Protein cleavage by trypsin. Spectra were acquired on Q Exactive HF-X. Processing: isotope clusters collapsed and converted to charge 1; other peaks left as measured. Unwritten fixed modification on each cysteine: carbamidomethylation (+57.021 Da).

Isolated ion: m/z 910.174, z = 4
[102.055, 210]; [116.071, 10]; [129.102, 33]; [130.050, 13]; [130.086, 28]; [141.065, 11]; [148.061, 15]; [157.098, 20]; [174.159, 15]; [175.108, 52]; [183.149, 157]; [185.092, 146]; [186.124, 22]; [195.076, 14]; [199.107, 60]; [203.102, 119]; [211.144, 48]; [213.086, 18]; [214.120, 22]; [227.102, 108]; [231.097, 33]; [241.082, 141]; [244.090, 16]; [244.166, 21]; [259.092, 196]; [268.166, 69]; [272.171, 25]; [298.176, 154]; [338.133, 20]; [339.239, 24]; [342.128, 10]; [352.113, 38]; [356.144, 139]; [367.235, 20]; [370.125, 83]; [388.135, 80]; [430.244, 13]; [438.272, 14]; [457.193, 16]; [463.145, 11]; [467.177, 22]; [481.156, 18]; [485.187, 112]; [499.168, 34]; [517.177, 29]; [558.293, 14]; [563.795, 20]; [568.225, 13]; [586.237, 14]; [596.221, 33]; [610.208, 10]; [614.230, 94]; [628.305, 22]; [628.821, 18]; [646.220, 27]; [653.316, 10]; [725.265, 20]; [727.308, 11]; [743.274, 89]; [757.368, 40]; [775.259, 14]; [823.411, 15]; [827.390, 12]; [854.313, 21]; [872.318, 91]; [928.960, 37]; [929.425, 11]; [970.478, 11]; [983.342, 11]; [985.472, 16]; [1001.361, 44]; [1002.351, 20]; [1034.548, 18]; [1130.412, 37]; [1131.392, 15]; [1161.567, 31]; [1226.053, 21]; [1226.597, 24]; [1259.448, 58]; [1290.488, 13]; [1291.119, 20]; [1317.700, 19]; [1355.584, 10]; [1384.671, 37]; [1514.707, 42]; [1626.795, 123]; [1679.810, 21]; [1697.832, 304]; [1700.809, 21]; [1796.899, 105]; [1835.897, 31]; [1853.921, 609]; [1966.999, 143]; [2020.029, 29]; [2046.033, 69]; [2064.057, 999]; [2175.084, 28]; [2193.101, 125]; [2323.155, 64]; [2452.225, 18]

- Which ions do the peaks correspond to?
  y2 +PR 272.171, y4 +GT 430.244, y5 +Q 558.293, y7 +HQ 823.411, y8 +F 970.478, y9(2+) +R 563.795, y11 +EE 1384.671, y13 +IE 1626.795, y14 +A 1697.832, y15 +V 1796.899, y16 +G 1853.921, y17 +I 1966.999, y18 +P 2064.057, y19 +E 2193.101, y20(2+) +E 1161.567, b2 +TT 203.102, y14-H2O 1679.810, y16-H2O 1835.897, y18-H2O 2046.033, y19-H2O 2175.084, b2-H2O 185.092, b3-H2O 298.176, b6-H2O 653.316, a2 175.108, int. GV-CO 129.102, int. GV 157.098, int. IP-CO 183.149, int. TP 199.107, int. IP 211.144, int. PE 227.102, int. EE-CO 231.097, int. EE-H2O 241.082, int. EE 259.092, int. PIG 268.166, int. PEE-H2O 338.133, int. PEE 356.144, int. PIGV 367.235, int. EEE-H2O 370.125, int. EEE 388.135, int. PIGVA 438.272, int. PEEE 485.187, int. EEEE 517.177, int. PEEEE 614.230, int. PEEEEE 743.274, imm E 102.055

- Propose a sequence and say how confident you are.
  1. TTIPEEEEEEEEEPIGVAIEEERFHQQGTPR (confidence 0.99)